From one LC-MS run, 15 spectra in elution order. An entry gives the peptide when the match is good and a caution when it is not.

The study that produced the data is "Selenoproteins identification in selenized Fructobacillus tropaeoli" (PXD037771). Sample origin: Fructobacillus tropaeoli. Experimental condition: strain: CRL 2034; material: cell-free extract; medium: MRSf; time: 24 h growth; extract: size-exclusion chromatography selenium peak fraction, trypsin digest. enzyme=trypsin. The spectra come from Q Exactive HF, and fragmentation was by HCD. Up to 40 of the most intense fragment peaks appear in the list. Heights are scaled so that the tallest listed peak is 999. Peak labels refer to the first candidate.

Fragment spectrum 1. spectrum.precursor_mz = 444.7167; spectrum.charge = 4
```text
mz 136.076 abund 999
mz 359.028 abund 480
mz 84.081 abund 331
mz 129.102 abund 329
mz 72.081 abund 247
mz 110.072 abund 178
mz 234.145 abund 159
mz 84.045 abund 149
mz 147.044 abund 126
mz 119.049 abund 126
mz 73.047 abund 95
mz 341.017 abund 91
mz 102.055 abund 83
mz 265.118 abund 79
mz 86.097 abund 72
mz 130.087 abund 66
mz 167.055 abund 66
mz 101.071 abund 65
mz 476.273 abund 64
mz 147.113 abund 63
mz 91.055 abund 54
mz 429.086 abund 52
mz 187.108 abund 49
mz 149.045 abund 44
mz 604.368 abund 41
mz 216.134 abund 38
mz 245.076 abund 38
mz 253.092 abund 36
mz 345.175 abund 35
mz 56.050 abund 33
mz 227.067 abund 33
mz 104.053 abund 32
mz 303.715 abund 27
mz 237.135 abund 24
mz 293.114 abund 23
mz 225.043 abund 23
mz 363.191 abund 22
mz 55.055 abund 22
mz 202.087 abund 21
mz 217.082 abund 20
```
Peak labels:
y1 +K	147.113
y2 +S	234.145
y3 +E	363.191
y4 +L	476.273
y5 +K	604.368
b2 +YE	293.114
y1-H2O	129.102
y1-NH3	130.087
y2-H2O	216.134
y3-H2O	345.175
a2	265.118
int. ES	217.082
int. ED-H2O	227.067
int. VH	237.135
int. ED	245.076
int. HD	253.092
immonium V	72.081
immonium E-H2O	84.045
immonium K-NH3	84.081
immonium L/I	86.097
immonium Q	101.071
immonium E	102.055
immonium H	110.072
immonium Y	136.076
Leading candidate: YEDVHDGEQVKLESK - 0.90
Bonds covered: 6 of 14
Organism: Fructobacillus tropaeoli

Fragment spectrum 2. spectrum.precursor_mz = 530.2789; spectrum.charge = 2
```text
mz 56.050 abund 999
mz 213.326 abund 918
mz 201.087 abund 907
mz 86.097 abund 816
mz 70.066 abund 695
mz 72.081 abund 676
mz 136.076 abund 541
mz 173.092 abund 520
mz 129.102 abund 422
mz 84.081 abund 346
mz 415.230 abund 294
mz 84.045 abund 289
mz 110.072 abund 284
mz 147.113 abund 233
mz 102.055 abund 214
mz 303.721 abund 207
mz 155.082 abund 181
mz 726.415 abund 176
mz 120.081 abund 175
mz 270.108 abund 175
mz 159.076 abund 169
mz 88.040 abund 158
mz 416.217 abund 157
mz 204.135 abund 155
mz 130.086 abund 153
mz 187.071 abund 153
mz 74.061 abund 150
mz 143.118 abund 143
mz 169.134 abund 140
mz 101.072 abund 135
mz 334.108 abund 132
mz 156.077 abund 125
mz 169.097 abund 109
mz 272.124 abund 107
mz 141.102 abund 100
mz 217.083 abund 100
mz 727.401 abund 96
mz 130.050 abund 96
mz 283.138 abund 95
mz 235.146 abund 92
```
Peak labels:
y1 +K	147.113
b2 +AE	201.087
b3 +A	272.124
y1-H2O	129.102
y1-NH3	130.086
a2	173.092
immonium P	70.066
immonium V	72.081
immonium E-H2O	84.045
immonium K-NH3	84.081
immonium L/I	86.097
immonium E	102.055
Leading candidate: AEAPVM(+15.99)NALK - 0.90
Bonds covered: 3 of 9
Organism: Fructobacillus tropaeoli

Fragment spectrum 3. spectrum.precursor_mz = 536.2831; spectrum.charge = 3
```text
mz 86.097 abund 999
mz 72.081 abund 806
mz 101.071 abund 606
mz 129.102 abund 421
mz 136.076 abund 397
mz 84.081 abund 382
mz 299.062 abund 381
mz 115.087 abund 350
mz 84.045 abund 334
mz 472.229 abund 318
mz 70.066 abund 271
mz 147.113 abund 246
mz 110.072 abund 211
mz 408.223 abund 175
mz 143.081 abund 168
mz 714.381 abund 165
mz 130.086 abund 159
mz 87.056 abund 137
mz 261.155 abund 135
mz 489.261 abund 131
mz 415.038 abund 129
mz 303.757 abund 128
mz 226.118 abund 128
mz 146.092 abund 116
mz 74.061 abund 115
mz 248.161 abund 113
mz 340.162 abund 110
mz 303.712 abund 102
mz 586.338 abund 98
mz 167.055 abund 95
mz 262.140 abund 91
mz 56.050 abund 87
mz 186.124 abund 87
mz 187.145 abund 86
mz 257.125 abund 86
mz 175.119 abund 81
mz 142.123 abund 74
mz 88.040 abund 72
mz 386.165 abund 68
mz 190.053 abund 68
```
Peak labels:
y1 +K	147.113
y1 2+	74.061
y2 +D	262.140
y6	714.381
b4	489.261
y1-H2O	129.102
y1-NH3	130.086
a2	187.145
int. PQN	340.162
immonium P	70.066
immonium Q-NH3	84.045
immonium K-NH3	84.081
immonium L/I	86.097
immonium N	87.056
immonium D	88.040
immonium Q	101.071
immonium H	110.072
immonium Y	136.076
Leading candidate: LTHHLQYPQNIDK - 0.90
Bonds covered: 4 of 12
Organism: Fructobacillus tropaeoli

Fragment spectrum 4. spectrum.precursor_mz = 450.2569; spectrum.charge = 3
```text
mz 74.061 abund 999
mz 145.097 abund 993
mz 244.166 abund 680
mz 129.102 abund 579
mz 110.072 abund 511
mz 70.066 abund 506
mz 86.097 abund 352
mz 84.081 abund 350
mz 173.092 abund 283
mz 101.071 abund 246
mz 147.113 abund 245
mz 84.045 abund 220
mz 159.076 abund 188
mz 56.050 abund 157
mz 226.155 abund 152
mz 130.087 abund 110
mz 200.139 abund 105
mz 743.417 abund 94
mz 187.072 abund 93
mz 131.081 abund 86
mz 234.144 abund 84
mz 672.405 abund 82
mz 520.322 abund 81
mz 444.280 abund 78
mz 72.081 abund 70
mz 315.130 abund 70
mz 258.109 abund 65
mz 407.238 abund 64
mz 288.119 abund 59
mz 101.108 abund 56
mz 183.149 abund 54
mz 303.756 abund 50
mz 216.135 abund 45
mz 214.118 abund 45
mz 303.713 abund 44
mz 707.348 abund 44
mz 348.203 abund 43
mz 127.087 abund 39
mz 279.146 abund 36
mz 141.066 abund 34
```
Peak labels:
y1 +K	147.113
y1 2+	74.061
y2 +P	244.166
b2 +TA	173.092
b3 +D	288.119
y1-H2O	129.102
y1-NH3	130.087
y2-H2O	226.155
a2	145.097
int. AD-CO	159.076
int. AD	187.072
int. ADA	258.109
int. DAAG	315.130
int. HGVI	407.238
immonium P	70.066
immonium V	72.081
immonium K-NH3	84.081
immonium L/I	86.097
immonium K	101.108
immonium H	110.072
Leading candidate: TADAAGVHGVIIPK - 0.90
Bonds covered: 4 of 13
Organism: Fructobacillus tropaeoli

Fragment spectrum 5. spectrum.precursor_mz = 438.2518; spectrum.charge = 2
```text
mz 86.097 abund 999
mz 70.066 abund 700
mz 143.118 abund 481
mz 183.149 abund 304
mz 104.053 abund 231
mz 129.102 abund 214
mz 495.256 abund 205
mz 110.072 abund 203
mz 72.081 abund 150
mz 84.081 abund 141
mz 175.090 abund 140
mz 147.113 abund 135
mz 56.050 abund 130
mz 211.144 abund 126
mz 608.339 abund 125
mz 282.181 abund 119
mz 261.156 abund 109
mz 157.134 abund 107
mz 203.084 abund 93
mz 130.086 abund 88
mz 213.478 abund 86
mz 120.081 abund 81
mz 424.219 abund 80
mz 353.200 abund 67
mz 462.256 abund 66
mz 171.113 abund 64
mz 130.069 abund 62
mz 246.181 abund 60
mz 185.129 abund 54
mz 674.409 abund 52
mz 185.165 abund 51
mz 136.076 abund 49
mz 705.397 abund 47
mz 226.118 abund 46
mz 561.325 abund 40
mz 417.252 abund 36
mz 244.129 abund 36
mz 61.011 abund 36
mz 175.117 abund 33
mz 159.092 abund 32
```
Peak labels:
y1 +K	147.113
y2 +N	261.156
y3 +Y	424.219
y4 +A	495.256
y5 +L	608.339
y6 +P	705.397
y6 2+	353.200
b2 +GL	171.113
y1-H2O	129.102
y1-NH3	130.086
y2-NH3	244.129
a2	143.118
int. LA-CO	157.134
int. LP-CO	183.149
int. LA	185.129
int. LP	211.144
int. PLA	282.181
immonium P	70.066
immonium K-NH3	84.081
immonium L/I	86.097
immonium Y	136.076
Leading candidate: GLPLAYNK - 0.99
Bonds covered: 6 of 7
Organism: Fructobacillus tropaeoli

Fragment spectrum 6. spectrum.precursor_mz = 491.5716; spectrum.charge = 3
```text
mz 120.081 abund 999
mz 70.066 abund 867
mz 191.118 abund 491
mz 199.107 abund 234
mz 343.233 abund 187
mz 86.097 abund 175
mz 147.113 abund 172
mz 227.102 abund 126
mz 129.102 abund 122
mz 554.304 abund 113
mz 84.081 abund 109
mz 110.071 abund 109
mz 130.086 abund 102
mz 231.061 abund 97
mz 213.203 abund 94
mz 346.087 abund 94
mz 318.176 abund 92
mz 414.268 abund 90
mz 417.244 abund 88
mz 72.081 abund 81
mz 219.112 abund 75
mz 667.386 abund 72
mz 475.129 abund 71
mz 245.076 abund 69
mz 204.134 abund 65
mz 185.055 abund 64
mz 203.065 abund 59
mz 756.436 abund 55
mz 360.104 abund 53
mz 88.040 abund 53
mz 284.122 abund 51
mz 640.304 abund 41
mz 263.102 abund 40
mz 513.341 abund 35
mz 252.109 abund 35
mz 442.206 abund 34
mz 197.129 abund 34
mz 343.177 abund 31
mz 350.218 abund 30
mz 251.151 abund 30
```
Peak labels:
y1 +K	147.113
y2 +G	204.134
y3 +N	318.176
y4 +V	417.244
y5 +H	554.304
y6 +I	667.386
b2 +AF	219.112
y1-H2O	129.102
y1-NH3	130.086
a2	191.118
int. DD-CO	203.065
int. DD	231.061
int. DE	245.076
int. IH	251.151
int. FD	263.102
int. DDD	346.087
int. IHV	350.218
int. DDE	360.104
int. DDDE	475.129
immonium V	72.081
immonium K-NH3	84.081
immonium L/I	86.097
immonium D	88.040
immonium H	110.071
immonium F	120.081
Leading candidate: AFDDDEIIHVNGK - 0.99
Bonds covered: 7 of 12
Organism: Fructobacillus tropaeoli

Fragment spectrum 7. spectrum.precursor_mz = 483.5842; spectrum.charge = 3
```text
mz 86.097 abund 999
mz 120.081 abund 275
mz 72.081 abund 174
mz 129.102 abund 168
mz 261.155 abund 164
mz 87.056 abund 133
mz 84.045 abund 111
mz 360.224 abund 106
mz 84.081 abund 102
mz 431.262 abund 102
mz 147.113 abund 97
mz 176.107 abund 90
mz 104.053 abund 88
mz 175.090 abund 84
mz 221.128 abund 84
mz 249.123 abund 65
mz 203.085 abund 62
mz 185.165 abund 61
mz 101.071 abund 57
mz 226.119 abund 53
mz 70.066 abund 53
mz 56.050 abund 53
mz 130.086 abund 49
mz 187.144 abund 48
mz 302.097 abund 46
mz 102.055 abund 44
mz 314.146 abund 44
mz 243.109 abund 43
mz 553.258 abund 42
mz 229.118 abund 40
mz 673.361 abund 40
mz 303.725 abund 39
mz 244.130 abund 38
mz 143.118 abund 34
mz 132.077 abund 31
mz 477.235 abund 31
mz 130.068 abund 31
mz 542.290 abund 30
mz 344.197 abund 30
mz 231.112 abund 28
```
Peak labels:
y1 +K	147.113
y2 +N	261.155
y3 +V	360.224
y4 +A	431.262
y6 +NQ	673.361
b2 +FT	249.123
b4 +LD	477.235
y1-H2O	129.102
y1-NH3	130.086
y2-NH3	244.130
y5-NH3	542.290
b2-H2O	231.112
b3-H2O	344.197
a2	221.128
int. LD	229.118
int. NQ	243.109
int. DEG	302.097
int. NQA	314.146
immonium V	72.081
immonium E-H2O	84.045
immonium K-NH3	84.081
immonium L/I	86.097
immonium N	87.056
immonium Q	101.071
immonium E	102.055
immonium F	120.081
Leading candidate: FTLDEGLNQAVNK - 0.99
Bonds covered: 7 of 12
Organism: Fructobacillus tropaeoli

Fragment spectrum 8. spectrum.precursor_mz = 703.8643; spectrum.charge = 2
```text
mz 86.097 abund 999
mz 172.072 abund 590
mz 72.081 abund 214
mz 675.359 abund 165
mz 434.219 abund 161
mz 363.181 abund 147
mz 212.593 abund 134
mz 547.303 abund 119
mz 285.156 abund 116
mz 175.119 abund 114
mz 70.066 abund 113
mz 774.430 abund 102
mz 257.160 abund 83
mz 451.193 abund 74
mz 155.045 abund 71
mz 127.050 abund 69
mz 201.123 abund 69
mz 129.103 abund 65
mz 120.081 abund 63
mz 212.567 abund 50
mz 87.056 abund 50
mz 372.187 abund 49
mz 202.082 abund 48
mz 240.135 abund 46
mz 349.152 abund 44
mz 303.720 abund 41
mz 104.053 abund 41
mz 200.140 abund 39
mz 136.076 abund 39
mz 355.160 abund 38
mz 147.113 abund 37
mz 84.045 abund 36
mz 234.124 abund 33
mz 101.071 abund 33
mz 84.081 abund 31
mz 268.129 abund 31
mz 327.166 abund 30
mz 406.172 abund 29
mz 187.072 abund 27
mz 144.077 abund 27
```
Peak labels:
y1 +R	175.119
y3 +GM	363.181
y4 +A	434.219
y5 +L	547.303
y6 +Q	675.359
y7 +V	774.430
b2 +GN	172.072
b3 +I	285.156
b4 +S	372.187
b2-NH3	155.045
b3-NH3	268.129
b4-NH3	355.160
a2	144.077
a3	257.160
int. IS	201.123
int. SN	202.082
int. SNF	349.152
immonium V	72.081
immonium Q-NH3	84.045
immonium L/I	86.097
immonium N	87.056
immonium Q	101.071
immonium M	104.053
immonium F	120.081
Leading candidate: GNISNFVQLAGMR - 0.99
Bonds covered: 9 of 12
Organism: Fructobacillus tropaeoli

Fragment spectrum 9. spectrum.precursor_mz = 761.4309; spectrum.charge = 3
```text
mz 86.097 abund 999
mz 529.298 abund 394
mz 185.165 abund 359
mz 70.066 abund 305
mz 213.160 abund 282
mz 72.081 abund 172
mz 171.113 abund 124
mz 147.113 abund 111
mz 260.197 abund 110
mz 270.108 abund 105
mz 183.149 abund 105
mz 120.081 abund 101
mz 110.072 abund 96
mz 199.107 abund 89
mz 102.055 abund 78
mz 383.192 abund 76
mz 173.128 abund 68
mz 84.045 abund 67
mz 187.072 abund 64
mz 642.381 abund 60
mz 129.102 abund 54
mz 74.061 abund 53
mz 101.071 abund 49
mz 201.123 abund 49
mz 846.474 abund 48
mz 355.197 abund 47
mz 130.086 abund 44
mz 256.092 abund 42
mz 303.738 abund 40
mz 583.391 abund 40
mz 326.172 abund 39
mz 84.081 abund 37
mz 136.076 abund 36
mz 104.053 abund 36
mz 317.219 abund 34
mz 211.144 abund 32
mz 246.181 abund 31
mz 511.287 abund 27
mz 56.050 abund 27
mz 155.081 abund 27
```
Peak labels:
y1 +K	147.113
y1 2+	74.061
y2 +L	260.197
y5 +PGD	529.298
y6 +L	642.381
y8 +GF	846.474
b2 +IV	213.160
b5 +ITR	583.391
y1-H2O	129.102
y1-NH3	130.086
y5-H2O	511.287
a2	185.165
int. PG	155.081
int. AV	171.113
int. SL-CO	173.128
int. LP-CO	183.149
int. GE	187.072
int. SL	201.123
int. LP	211.144
int. PGD	270.108
int. LPGD	383.192
immonium P	70.066
immonium V	72.081
immonium E-H2O	84.045
immonium K-NH3	84.081
immonium L/I	86.097
immonium E	102.055
immonium F	120.081
Leading candidate: IVITRPAVEAGESLGFLPGDLK - 0.90
Bonds covered: 7 of 21

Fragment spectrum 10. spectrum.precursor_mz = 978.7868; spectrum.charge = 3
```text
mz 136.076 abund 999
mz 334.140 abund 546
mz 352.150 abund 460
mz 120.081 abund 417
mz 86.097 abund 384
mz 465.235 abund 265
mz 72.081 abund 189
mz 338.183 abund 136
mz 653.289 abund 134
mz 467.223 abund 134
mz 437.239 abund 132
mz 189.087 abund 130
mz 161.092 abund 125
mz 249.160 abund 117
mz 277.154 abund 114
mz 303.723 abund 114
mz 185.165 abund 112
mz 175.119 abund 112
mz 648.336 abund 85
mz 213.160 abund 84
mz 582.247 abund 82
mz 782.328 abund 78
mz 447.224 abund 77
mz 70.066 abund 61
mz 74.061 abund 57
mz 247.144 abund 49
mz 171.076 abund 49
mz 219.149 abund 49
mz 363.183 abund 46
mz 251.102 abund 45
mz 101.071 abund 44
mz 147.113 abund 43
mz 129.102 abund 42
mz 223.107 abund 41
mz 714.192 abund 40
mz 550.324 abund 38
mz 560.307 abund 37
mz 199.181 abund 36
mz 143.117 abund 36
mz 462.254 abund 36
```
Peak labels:
y1 +R	175.119
y2 +Y	338.183
y3 +E	467.223
y4 +D	582.247
y5 +A	653.289
y6 +E	782.328
b2 +TS	189.087
b3 +Y	352.150
b4 +L	465.235
b2-H2O	171.076
b3-H2O	334.140
b4-H2O	447.224
b5-H2O	560.307
a1	74.061
a2	161.092
a4	437.239
int. VL-CO	185.165
int. VL	213.160
int. FV-CO	219.149
int. SY-CO	223.107
int. FV	247.144
int. YL-CO	249.160
int. SY	251.102
int. YL	277.154
immonium V	72.081
immonium L/I	86.097
immonium F	120.081
immonium Y	136.076
Leading candidate: TSYLIGDGTGHGVADSDFFVLEADEYR - 0.90
Bonds covered: 9 of 26
Organism: Fructobacillus tropaeoli

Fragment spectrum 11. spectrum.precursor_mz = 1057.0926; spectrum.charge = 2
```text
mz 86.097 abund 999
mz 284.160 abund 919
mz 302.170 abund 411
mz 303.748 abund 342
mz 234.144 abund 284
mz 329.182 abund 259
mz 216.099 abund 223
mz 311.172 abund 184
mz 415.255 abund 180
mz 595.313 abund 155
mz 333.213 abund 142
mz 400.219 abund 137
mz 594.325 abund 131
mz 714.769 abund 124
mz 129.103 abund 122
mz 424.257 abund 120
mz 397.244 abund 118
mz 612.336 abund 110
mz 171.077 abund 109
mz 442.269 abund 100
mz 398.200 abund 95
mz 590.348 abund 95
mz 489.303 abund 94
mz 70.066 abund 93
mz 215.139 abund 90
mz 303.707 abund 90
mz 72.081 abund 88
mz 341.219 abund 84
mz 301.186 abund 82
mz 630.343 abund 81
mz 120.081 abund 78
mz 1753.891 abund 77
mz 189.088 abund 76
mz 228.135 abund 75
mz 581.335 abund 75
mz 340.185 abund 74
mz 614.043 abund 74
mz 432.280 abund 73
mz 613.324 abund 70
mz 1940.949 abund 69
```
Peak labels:
y2 +SK	234.144
y3 +V	333.213
y4 +V	432.280
y5 +G	489.303
y6 +T	590.348
b2 +ST	189.088
b3 +L	302.170
b4 +L	415.255
b6 +NT	630.343
y1-H2O	129.103
b2-H2O	171.077
b3-H2O	284.160
b4-H2O	397.244
b6-H2O	612.336
b6-NH3	613.324
int. TL	215.139
int. NT	216.099
int. LN	228.135
int. LNT-H2O	311.172
int. LNT	329.182
int. PEL	340.185
int. LLN	341.219
int. NTLA	400.219
immonium P	70.066
immonium V	72.081
immonium L/I	86.097
Leading candidate: STLLNTLAPELQLETGVVSK - 0.90
Bonds covered: 9 of 19
Organism: Fructobacillus tropaeoli

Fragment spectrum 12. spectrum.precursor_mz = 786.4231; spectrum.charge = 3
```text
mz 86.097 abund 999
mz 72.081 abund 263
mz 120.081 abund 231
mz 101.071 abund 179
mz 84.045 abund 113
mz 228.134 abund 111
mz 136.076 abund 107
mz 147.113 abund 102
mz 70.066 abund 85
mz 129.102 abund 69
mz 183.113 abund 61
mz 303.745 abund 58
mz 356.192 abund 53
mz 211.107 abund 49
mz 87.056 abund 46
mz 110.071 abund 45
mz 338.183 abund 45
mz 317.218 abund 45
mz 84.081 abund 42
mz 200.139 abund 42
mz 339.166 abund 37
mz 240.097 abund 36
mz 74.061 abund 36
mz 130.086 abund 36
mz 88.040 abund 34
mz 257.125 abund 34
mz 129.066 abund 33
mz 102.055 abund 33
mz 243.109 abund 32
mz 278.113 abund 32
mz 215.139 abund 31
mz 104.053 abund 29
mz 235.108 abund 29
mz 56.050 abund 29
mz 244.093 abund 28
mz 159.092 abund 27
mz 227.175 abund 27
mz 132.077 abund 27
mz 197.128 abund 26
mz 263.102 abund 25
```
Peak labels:
y1 +K	147.113
y1 2+	74.061
y3 +AV	317.218
b2 +LN	228.134
b3 +Q	356.192
y1-H2O	129.102
y1-NH3	130.086
b2-NH3	211.107
b3-H2O	338.183
b3-NH3	339.166
a2	200.139
int. LT-H2O	197.128
int. LT	215.139
int. IL	227.175
int. NQ	243.109
int. QQ	257.125
int. YN	278.113
immonium V	72.081
immonium E-H2O	84.045
immonium K-NH3	84.081
immonium L/I	86.097
immonium N	87.056
immonium D	88.040
immonium Q	101.071
immonium E	102.055
immonium M	104.053
immonium H	110.071
immonium Y	136.076
Leading candidate: LNQQYNLTILLITHEMDAVK - 0.60

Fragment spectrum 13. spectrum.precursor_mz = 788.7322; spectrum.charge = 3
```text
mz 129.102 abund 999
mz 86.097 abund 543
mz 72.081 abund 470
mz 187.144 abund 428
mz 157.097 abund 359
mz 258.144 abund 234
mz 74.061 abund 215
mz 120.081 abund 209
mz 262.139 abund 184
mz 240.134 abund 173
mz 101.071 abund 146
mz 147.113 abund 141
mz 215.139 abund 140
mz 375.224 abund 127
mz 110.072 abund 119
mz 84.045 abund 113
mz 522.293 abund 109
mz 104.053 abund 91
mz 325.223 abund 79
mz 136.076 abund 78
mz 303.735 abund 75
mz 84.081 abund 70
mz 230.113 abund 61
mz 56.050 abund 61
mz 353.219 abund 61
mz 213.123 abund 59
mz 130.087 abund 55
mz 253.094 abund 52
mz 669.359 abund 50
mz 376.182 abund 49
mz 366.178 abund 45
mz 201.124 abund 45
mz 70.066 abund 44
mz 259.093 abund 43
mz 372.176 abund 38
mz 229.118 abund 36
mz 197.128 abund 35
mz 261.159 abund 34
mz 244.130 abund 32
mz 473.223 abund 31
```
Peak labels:
y1 +K	147.113
y1 2+	74.061
y2 +D	262.139
y3 +L	375.224
y4 +F	522.293
y5 +F	669.359
b2 +GV	157.097
b3 +T	258.144
y1-NH3	130.087
y2-H2O	244.130
b3-H2O	240.134
b4-H2O	353.219
a2	129.102
int. TI-CO	187.144
int. TI-H2O	197.128
int. VT	201.124
int. TI	215.139
int. DI	229.118
int. TQ	230.113
int. HD	253.094
int. EE	259.093
int. LF	261.159
int. IHD	366.178
int. IEE	372.176
int. TIEE	473.223
immonium V	72.081
immonium E-H2O	84.045
immonium K-NH3	84.081
immonium L/I	86.097
immonium Q	101.071
immonium M	104.053
immonium H	110.072
immonium F	120.081
Leading candidate: GVTIEEIHDITQMDLFFLDK - 0.90
Bonds covered: 7 of 19
Organism: Fructobacillus tropaeoli

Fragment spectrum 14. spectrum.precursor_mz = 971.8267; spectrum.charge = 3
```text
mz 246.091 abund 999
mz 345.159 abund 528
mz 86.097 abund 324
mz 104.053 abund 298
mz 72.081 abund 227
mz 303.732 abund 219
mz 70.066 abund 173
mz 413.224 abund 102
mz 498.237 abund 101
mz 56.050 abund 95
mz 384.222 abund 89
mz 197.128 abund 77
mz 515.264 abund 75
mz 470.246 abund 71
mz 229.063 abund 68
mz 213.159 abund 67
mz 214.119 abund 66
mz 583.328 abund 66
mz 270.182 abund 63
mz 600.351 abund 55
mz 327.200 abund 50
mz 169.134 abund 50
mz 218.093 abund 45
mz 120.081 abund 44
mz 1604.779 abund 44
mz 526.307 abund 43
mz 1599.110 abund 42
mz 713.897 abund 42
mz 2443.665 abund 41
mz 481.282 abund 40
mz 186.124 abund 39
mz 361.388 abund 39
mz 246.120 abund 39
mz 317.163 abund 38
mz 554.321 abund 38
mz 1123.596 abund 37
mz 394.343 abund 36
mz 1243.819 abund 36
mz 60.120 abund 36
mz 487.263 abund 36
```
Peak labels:
b2 +MN	246.091
b3 +V	345.159
b5 +LG	515.264
b2-NH3	229.063
b5-NH3	498.237
a2	218.093
a3	317.163
int. PV-CO	169.134
int. NV-CO	186.124
int. PV	197.128
int. VL	213.159
int. NV	214.119
int. VLG	270.182
int. NVL	327.200
int. NVLG	384.222
immonium P	70.066
immonium V	72.081
immonium L/I	86.097
immonium M	104.053
Leading candidate: MNVLGLPVITATQMLDSMEENPRPTR - 0.60

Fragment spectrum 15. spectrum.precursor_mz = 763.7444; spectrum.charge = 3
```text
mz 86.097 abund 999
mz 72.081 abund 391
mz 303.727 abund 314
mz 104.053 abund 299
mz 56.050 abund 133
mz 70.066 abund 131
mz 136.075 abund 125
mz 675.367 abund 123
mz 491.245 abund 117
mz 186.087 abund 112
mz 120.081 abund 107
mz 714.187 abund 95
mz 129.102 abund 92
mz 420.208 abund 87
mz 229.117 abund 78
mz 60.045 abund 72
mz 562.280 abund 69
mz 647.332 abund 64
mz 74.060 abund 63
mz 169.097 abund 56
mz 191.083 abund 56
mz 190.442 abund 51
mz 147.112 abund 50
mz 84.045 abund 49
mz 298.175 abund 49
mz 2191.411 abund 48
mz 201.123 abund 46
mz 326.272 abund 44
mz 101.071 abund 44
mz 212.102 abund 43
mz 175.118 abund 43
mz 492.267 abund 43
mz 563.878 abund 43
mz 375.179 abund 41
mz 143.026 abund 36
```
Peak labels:
y1 +K	147.112
y1 2+	74.060
y4 +SGE	420.208
y5 +A	491.245
y6 +A	562.280
y7 +I	675.367
b2 +AP	169.097
y1-H2O	129.102
int. VT	201.123
int. PVT	298.175
immonium S	60.045
immonium P	70.066
immonium V	72.081
immonium E-H2O	84.045
immonium L/I	86.097
immonium M	104.053
Leading candidate: APVTTIVMGLAASMGTIIAASGEK - 0.90
Bonds covered: 6 of 23
Organism: Fructobacillus tropaeoli